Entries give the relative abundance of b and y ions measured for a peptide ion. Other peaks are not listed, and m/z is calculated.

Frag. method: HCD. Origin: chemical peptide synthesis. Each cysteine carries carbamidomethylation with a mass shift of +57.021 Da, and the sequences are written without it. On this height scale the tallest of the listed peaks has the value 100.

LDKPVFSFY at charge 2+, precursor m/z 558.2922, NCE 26
182.081 ... 100 y1, 229.118 ... 11 b2, 329.150 ... 47 y2, 357.213 ... 4 b3
394.221 ... 6 b7^2, 416.182 ... 7 y3, 444.237 ... 1 y7^2, 454.266 ... 7 b4
467.755 ... 7 b8^2, 553.334 ... 13 b5, 563.250 ... 6 y4, 700.403 ... 26 b6
759.371 ... 12 y6, 787.435 ... 60 b7, 887.466 ... 21 y7, 934.503 ... 68 b8
1002.493 ... 20 y8

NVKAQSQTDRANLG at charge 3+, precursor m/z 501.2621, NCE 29
189.123 ... 15 y2, 214.119 ... 18 b2, 271.158 ... 2 b5^2, 314.674 ... 4 b6^2
342.214 ... 2 b3, 378.704 ... 1 b7^2, 413.251 ... 6 b4, 429.227 ... 3 b8^2
530.305 ... 4 y5, 541.309 ... 9 b5, 564.791 ... 2 b10^2, 600.310 ... 12 b11^2
644.834 ... 34 y12^2, 645.331 ... 38 y6, 657.331 ... 100 b12^2, 694.368 ... 4 y13^2
713.873 ... 3 b13^2, 746.379 ... 48 y7, 756.400 ... 2 b7, 874.438 ... 3 y8
961.470 ... 3 y9, 1160.565 ... 1 y11

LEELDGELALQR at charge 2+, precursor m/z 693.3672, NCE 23
175.119 ... 30 y1, 243.134 ... 100 b2, 303.178 ... 25 y2, 372.177 ... 86 b3
416.262 ... 33 y3, 485.261 ... 25 b4, 487.299 ... 54 y4, 507.783 ... 2 y9^2
572.304 ... 20 y10^2, 600.288 ... 27 b5, 600.383 ... 44 y5, 636.825 ... 13 y11^2
657.309 ... 5 b6, 729.425 ... 13 y6, 786.447 ... 65 y7, 899.436 ... 9 b8
901.474 ... 93 y8, 1014.558 ... 45 y9, 1083.557 ... 4 b10, 1143.600 ... 56 y10
1211.615 ... 3 b11, 1272.643 ... 5 y11

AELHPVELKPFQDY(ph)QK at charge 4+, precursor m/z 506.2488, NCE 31
147.113 ... 10 y1, 201.087 ... 14 b2, 275.171 ... 1 y2, 451.230 ... 2 b4
503.208 ... 20 y7^2, 518.201 ... 10 y3, 524.588 ... 15 y12^3, 567.255 ... 2 y8^2
570.275 ... 23 y13^3, 607.969 ... 2 y14^3, 623.797 ... 5 y9^2, 633.228 ... 9 y4
650.984 ... 10 y15^3, 688.318 ... 8 y10^2, 737.853 ... 12 y11^2, 761.287 ... 1 y5
786.379 ... 100 y12^2, 854.908 ... 2 y13^2, 908.355 ... 5 y6, 1005.408 ... 52 y7
1133.503 ... 5 y8, 1246.587 ... 4 y9

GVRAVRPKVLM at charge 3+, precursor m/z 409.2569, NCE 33
150.058 ... 67 y1, 157.097 ... 7 b2, 263.142 ... 12 y2, 313.198 ... 4 b3
320.206 ... 15 b6^2, 368.732 ... 1 b7^2, 384.235 ... 2 b4, 432.780 ... 100 b8^2
482.314 ... 62 b9^2, 483.304 ... 5 b5, 538.856 ... 37 b10^2, 639.405 ... 2 b6
736.458 ... 1 b7

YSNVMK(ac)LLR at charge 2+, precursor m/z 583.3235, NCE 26
175.119 ... 13 y1, 251.103 ... 21 b2, 288.203 ... 11 y2, 351.720 ... 2 y5^2
365.146 ... 23 b3, 401.287 ... 13 y3, 458.276 ... 7 y7^2, 464.214 ... 14 b4
501.792 ... 5 y8^2, 571.393 ... 32 y4, 595.254 ... 3 b5, 702.433 ... 100 y5
765.360 ... 3 b6, 801.502 ... 28 y6, 878.444 ... 2 b7, 915.544 ... 48 y7
991.528 ... 2 b8, 1002.576 ... 29 y8

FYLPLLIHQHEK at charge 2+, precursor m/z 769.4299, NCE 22
147.113 ... 2 y1, 276.155 ... 4 y2, 311.139 ... 55 b2, 413.214 ... 5 y3
424.223 ... 17 b3, 521.276 ... 2 b4, 541.273 ... 6 y4, 557.822 ... 100 y9^2
614.364 ... 46 y10^2, 634.360 ... 4 b5, 678.332 ... 15 y5, 695.896 ... 4 y11^2
696.377 ... 10 b11^2, 747.444 ... 9 b6, 791.416 ... 15 y6, 860.528 ... 6 b7
904.500 ... 9 y7, 997.587 ... 5 b8, 1017.584 ... 4 y8, 1114.637 ... 68 y9
1125.646 ... 3 b9, 1227.721 ... 6 y10, 1262.704 ... 2 b10, 1391.747 ... 2 b11

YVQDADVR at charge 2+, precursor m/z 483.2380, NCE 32
175.119 ... 10 y1, 230.629 ... 1 y4^2, 263.139 ... 15 b2, 274.187 ... 89 y2
352.172 ... 3 y6^2, 389.214 ... 6 y3, 391.198 ... 2 b3, 401.706 ... 2 y7^2
460.251 ... 21 y4, 575.278 ... 34 y5, 703.337 ... 100 y6, 802.405 ... 17 y7

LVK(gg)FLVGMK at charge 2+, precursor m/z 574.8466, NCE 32
147.113 ... 28 y1, 213.160 ... 21 b2, 278.153 ... 7 y2, 335.175 ... 37 y3
434.243 ... 24 y4, 455.298 ... 15 b3, 468.770 ... 23 y7^2, 518.305 ... 33 y8^2
547.327 ... 21 y5, 602.366 ... 17 b4, 694.396 ... 65 y6, 715.450 ... 5 b5
814.519 ... 4 b6, 871.540 ... 3 b7, 936.534 ... 100 y7, 1035.602 ... 18 y8

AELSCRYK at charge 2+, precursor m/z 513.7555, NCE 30
147.113 ... 8 y1, 201.087 ... 77 b2, 310.176 ... 3 y2, 313.658 ... 1 y4^2
314.171 ... 8 b3, 357.174 ... 12 y5^2, 401.203 ... 2 b4, 413.716 ... 72 y6^2
466.277 ... 6 y3, 478.237 ... 26 y7^2, 626.308 ... 24 y4, 713.340 ... 100 y5
717.335 ... 5 b6, 826.424 ... 81 y6, 880.398 ... 5 b7, 955.467 ... 4 y7